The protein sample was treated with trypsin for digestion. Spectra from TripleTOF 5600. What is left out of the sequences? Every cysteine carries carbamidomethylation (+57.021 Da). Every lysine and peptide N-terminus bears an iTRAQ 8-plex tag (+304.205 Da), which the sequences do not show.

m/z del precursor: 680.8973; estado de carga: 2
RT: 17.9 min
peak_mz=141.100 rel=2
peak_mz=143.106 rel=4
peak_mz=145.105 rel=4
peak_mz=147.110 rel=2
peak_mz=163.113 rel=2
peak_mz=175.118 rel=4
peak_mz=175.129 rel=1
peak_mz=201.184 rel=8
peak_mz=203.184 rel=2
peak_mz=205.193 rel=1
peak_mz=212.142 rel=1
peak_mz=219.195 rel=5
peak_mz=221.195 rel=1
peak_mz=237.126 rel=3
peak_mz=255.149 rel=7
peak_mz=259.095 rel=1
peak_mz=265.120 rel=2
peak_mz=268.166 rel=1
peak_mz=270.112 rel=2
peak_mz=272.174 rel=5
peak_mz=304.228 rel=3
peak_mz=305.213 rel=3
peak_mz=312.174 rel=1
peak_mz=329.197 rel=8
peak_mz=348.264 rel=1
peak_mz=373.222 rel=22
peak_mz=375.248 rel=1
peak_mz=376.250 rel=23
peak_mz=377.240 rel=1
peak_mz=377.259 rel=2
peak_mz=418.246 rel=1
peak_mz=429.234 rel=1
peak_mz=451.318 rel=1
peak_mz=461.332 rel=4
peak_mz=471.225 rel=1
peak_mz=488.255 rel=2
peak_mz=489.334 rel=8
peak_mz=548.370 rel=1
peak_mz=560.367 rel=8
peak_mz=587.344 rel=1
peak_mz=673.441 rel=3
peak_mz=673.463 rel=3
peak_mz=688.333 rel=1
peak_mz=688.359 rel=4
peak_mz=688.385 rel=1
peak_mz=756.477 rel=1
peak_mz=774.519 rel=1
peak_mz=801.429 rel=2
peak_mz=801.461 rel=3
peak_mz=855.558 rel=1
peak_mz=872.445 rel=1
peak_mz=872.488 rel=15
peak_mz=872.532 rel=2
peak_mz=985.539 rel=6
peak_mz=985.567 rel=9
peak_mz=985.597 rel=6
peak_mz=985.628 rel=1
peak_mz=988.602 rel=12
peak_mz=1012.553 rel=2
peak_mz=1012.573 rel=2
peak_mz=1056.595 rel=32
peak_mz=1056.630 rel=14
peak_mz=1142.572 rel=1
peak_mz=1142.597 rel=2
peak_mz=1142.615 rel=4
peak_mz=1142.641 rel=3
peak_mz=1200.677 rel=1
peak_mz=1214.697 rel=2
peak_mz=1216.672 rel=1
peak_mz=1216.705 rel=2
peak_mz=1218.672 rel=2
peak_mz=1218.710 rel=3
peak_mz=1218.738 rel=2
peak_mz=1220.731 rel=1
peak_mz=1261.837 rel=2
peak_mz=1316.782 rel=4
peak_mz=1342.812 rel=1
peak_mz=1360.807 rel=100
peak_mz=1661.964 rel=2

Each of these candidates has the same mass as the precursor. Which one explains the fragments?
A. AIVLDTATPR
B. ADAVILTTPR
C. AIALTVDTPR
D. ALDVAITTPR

C.

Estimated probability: 99%
Fragment annotation:
ion	m/z
precursor	1360.807
b1	376.250
y3	373.222
y8	872.488
b7	988.602
y9	985.567
b3	560.367
b2	489.334
y2-NH3	255.149
y2	272.174
a2	461.332
y6	688.359
y1	175.118
b4	673.463
whole tag	305.213
y7	801.461
y4	488.255
b5-H2O	756.477
b6-H2O	855.558
internal-LTVD	429.234
y4-NH3	471.225